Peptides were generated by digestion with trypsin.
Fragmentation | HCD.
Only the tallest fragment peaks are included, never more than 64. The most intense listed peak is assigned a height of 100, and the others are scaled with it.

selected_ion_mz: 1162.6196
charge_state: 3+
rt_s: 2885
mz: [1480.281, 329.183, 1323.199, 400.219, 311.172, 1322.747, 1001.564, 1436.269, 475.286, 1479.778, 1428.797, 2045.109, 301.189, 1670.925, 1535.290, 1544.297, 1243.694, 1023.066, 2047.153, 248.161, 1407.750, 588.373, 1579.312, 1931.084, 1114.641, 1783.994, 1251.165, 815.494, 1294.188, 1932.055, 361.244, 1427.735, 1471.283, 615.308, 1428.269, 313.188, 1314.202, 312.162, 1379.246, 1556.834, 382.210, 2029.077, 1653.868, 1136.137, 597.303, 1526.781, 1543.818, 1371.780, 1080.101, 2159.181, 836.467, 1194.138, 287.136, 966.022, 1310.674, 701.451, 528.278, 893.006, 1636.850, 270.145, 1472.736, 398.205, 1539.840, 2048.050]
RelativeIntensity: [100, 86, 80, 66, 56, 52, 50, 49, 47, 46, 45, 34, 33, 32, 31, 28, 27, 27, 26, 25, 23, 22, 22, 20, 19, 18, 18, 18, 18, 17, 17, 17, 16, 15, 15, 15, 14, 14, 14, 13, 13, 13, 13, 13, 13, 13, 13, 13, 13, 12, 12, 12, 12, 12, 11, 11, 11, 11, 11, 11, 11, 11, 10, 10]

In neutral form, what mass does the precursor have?
3484.837 Da, i.e. (m/z − 1.00728) × 3.

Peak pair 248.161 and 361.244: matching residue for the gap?
Observed difference: 113.083. Matching residue: leucine or isoleucine (L/I). Residue mass: 113.084.

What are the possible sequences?
NTLAQSGGLGSNDLINFLNQGKEIGENLLNITK (very high, 99%)

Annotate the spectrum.
248.161 → y2
287.136 → AQS internal
301.189 → a3
311.172 → b3-H2O
313.188 → LAQ internal
329.183 → b3
361.244 → y3
382.210 → b4-H2O
400.219 → b4
475.286 → y4
528.278 → b5
588.373 → y5
597.303 → b6-H2O
615.308 → b6
701.451 → y6
815.494 → y7
966.022 → y17++
1001.564 → y9
1023.066 → y18++
1114.641 → y10
1136.137 → y20++
1243.694 → y11
1294.188 → y23++
1314.202 → y24-NH3++
1371.780 → y12
1379.246 → y25++
1407.750 → y26++
1427.735 → y27-NH3++
1428.797 → y13
1436.269 → y27++
1471.283 → y28-NH3++
1479.778 → y28++
1480.281 → y28++ isotope
1535.290 → y29-NH3++
1539.840 → y14-NH3
1543.818 → y29++
1556.834 → y14
1579.312 → y30++
1653.868 → y15-NH3
1670.925 → y15
1783.994 → y16
1931.084 → y17
2045.109 → y18

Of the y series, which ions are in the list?
y2, y3, y4, y5, y6, y7, y9, y10, y11, y12, y13, y14, y15, y16, y17, y18, y20, y23, y25, y26, y27, y28, y29 and y30.

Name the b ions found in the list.
b3, b4, b5 and b6.

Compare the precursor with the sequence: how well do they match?
m/z calculated: 1162.6127. Resulting error: +6.0 ppm.